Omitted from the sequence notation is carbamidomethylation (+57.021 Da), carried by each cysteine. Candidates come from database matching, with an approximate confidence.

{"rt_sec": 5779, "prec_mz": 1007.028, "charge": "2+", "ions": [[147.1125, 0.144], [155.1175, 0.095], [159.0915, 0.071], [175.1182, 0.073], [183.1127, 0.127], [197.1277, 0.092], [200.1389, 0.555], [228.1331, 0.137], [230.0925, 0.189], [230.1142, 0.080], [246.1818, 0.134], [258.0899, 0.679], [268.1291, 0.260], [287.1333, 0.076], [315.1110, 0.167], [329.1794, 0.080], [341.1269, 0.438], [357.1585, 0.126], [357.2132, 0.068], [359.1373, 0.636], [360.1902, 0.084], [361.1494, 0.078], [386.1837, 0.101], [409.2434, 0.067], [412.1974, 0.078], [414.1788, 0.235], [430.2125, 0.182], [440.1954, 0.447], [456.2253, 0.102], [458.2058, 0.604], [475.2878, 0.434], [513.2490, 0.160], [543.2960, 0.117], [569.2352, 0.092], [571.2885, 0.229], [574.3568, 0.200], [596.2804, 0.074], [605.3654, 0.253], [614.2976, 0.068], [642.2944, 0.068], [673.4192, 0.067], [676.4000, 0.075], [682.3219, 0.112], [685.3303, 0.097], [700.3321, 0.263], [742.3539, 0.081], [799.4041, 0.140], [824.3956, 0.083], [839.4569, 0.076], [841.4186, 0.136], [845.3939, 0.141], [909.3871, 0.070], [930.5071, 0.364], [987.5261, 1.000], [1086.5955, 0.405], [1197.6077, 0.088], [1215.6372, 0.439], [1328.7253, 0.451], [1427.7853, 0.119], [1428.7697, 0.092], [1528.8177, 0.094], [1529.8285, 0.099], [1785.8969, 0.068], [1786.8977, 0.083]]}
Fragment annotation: y1 (147.1125), a2 (200.1389), b2 (228.1331), y2 (246.1818), int. GPC (315.1110), int. VTQ (329.1794), int. PCT-18 (341.1269), int. PCV (357.1585), y3-17 (357.2132), int. PCT (359.1373), int. VGPC (414.1788), int. PCVV (456.2253), int. PCTV (458.2058), y4 (475.2878), b5-17 (569.2352), int. PCTVI (571.2885), y5 (574.3568), y6 (673.4192), b6 (685.3303), int. PCTVIE (700.3321), y8 (930.5071), y9 (987.5261), y10 (1086.5955), y11-18 (1197.6077), y11 (1215.6372), y12 (1328.7253), y13 (1427.7853), y14 (1528.8177), y14 M+1 (1529.8285), y16 (1785.8969), y16 M+1 (1786.8977)
Putative peptide: NIPCTVIEVGPCVVTQVK (confidence 0.99)
PTMs: only the fixed ones
Formula: C87H149N23O27S2
Theoretical neutral mass: 2012.0435 Da
Matched intensity: 64%
Bonds covered: 13 of 17

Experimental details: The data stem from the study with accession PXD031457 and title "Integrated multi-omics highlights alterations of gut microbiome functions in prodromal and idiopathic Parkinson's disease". Conditions of this sample: organism: human gut metagenome; material: feces. Digestion enzyme: trypsin. The measurements were made on Q Exactive HF.